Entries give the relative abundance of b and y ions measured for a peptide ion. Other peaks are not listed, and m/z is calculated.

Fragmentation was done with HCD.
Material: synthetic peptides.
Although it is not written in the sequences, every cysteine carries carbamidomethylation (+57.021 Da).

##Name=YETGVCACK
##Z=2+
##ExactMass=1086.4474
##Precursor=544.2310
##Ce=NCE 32
#Mass	intensity	assignment
147.1128	130	y1
293.1132	390	b2
307.1435	190	y2
378.1806	140	y3
394.1609	40	b3
538.2112	350	y4
637.2796	90	y5
694.3011	320	y6
795.3488	999	y7
924.3914	140	y8
END

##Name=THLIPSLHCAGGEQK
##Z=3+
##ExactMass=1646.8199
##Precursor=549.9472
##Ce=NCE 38
#Mass	intensity	assignment
147.1128	170	y1
239.1139	999	b2
275.1714	90	y2
352.1979	829	b3
404.2140	20	y3
443.6954	100	y8^2+
461.2354	30	y4
465.2820	170	b4
500.2375	20	y9^2+
518.2569	110	y5
543.7535	30	y10^2+
589.2940	210	y6
592.2798	200	y11^2+
649.3668	30	b6
749.3246	310	y7
762.4509	20	b7
886.3836	150	y8
999.4677	50	y9
1086.4996	50	y10
1183.5525	80	y11
END

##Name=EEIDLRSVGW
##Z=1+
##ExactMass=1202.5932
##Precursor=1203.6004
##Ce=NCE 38
#Mass	intensity	assignment
205.0972	70	y1
259.0925	450	b2
262.1186	200	y2
361.1870	10	y3
372.1765	50	b3
448.2191	20	y4
487.2035	190	b4
600.2875	30	b5
604.3202	80	y5
717.4042	999	y6
756.3887	100	b6
832.4312	30	y7
843.4207	30	b7
942.4891	10	b8
945.5153	40	y8
999.5106	80	b9
1074.5579	30	y9
END

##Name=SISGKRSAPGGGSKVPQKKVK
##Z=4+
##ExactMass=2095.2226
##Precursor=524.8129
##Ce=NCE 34
#Mass	intensity	assignment
147.1128	250	y1
201.1234	210	b2
246.1812	100	y2
288.1554	20	b3
364.2449	270	y6^2+
374.2762	40	y3
394.2247	30	b8^2+
413.7791	40	y7^2+
437.2699	70	y13^3+
457.2564	70	b15^3+
502.3712	60	y4
571.7993	70	b13^2+
574.9918	40	b18^3+
603.6987	100	y18^3+
606.8748	70	y12^2+
617.6901	30	b19^3+
629.3729	70	b6
632.7094	999	y19^3+
635.8467	190	b14^2+
650.7130	70	b20^3+
655.4012	120	y13^2+
670.4041	40	y20^3+
685.3810	160	b15^2+
727.4825	509	y6
787.4421	90	b8
826.5509	60	y7
END

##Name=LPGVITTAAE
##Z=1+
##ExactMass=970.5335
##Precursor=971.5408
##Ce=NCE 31
#Mass	intensity	assignment
148.0604	20	y1
211.1441	70	b2
219.0975	40	y2
268.1656	130	b3
290.1347	30	y3
367.2340	999	b4
391.1823	30	y4
480.3181	310	b5
492.2300	50	y5
581.3657	90	b6
605.3141	30	y6
682.4134	50	b7
753.4505	110	b8
824.4876	70	b9
858.4567	100	y9
END

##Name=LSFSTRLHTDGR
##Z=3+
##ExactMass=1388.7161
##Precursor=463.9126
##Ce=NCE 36
#Mass	intensity	assignment
175.1190	280	y1
201.1234	110	b2
232.1404	999	y2
347.1674	50	y3
349.6826	10	y6^2+
448.2150	100	y4
478.2570	60	y8^2+
521.7731	220	y9^2+
585.2739	120	y5
595.3073	320	y10^2+
608.3094	10	b11^2+
638.8233	599	y11^2+
692.3726	30	b6
698.3580	120	y6
END

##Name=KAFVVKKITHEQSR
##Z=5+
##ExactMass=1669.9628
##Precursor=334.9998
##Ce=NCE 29
#Mass	intensity	assignment
175.1190	424	y1
200.1394	182	b2
262.1510	817	y2
328.6592	575	y5^2+
337.2234	30	b6^2+
347.2078	454	b3
376.2158	454	y9^3+
379.1830	666	y6^2+
390.2096	454	y3
409.2386	696	y10^3+
427.9274	61	b11^3+
435.7250	303	y7^2+
442.2614	363	y11^3+
446.2762	121	b4
499.7725	999	y8^2+
519.2521	575	y4
563.8200	666	y9^2+
613.3542	151	y10^2+
656.3110	212	y5
757.3588	363	y6
870.4428	182	y7
998.5378	30	y8
END

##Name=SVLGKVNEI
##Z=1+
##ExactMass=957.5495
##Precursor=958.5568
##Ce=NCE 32
#Mass	intensity	assignment
187.1077	280	b2
300.1918	250	b3
357.2133	200	b4
375.1874	30	y3
485.3082	320	b5
584.3766	999	b6
602.3508	190	y5
659.3723	350	y6
698.4196	300	b7
772.4564	220	y7
827.4622	310	b8
END

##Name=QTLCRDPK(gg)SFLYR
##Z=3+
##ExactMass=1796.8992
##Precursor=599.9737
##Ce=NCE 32
#Mass	intensity	assignment
175.1190	400	y1
338.1823	90	y2
451.2664	130	y3
512.7823	639	y7^2+
598.3348	260	y4
648.3464	200	y9^2+
659.3293	50	b5
685.3668	999	y5
728.3617	539	y10^2+
774.3563	150	b6
784.9037	769	y11^2+
812.4011	40	b12^2+
835.4276	340	y12^2+
871.4091	400	b7
927.5047	130	y6
1024.5575	330	y7
END

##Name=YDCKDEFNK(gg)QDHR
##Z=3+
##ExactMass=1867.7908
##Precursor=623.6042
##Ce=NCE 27
#Mass	intensity	assignment
175.1190	176	y1
279.0975	259	b2
312.1779	834	y2
399.2043	153	y5^2+
427.2048	200	y3
439.1282	153	b3
456.2257	141	y6^2+
529.7599	200	y7^2+
555.2634	388	y4
594.2812	117	y8^2+
651.7947	423	y9^2+
657.7746	82	b9^2+
682.2501	106	b5
715.8422	388	y10^2+
721.8039	59	b10^2+
779.3174	247	b11^2+
795.8575	999	y11^2+
797.4012	212	y5
811.2927	153	b6
847.8468	153	b12^2+
853.3710	858	y12^2+
911.4442	117	y6
958.3611	71	b7
1072.4041	71	b8
END

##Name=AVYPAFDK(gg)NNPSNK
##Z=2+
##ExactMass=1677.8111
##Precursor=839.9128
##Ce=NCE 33
#Mass	intensity	assignment
147.1128	40	y1
171.1128	250	b2
261.1557	170	y2
334.1761	60	b3
348.1878	90	y3
445.2405	390	y4
559.2834	100	y5
589.2834	70	y9^2+
624.8020	50	y10^2+
673.3264	999	y6
754.8600	290	y12^2+
915.4643	220	y7
1030.4912	280	y8
1177.5596	330	y9
1248.5967	270	y10
1345.6495	659	y11
END

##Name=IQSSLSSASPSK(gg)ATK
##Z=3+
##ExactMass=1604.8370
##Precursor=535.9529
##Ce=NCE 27
#Mass	intensity	assignment
147.1128	40	y1
242.1499	250	b2
248.1605	40	y2
319.1976	40	y3
329.1819	50	b3
373.2138	539	y6^2+
416.2140	40	b4
416.7298	250	y7^2+
452.2484	10	y8^2+
495.7644	30	y9^2+
529.2980	130	b5
539.2804	70	y10^2+
561.3355	30	y4
595.8224	50	y11^2+
616.3301	30	b6
639.3384	20	y12^2+
648.3675	130	y5
682.8544	310	y13^2+
703.3621	300	b7
745.4203	999	y6
746.8837	80	y14^2+
774.3992	40	b8
832.4523	420	y7
861.4312	20	b9
903.4894	130	y8
990.5214	140	y9
1077.5535	140	y10
END

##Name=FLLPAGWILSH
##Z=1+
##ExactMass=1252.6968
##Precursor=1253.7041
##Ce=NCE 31
#Mass	intensity	assignment
156.0768	280	y1
243.1088	360	y2
261.1598	210	b2
356.1928	340	y3
374.2438	150	b3
469.2769	370	y4
599.3552	160	b6
655.3562	200	y5
712.3777	300	y6
783.4148	130	y7
785.4344	799	b7
880.4676	999	y8
898.5186	500	b8
993.5516	200	y9
1011.6026	110	b9
END